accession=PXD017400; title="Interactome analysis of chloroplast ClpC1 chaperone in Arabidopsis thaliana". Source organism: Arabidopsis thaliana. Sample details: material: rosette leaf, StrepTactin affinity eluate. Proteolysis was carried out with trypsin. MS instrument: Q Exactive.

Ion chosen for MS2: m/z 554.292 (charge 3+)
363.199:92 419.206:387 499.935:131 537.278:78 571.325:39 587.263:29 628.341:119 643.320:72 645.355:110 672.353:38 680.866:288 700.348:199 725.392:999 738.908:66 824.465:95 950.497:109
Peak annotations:
363.199	y7^2
419.206	b7^2
499.935	y14^3
571.325	y5
628.341	y6
643.320	b6
645.355	y12^2
672.353	y13-NH3^2
680.866	y13^2
725.392	y7
824.465	y8
Possible peptides:
1. YHASAIH[+57.0215]VPGPEVAR (medium)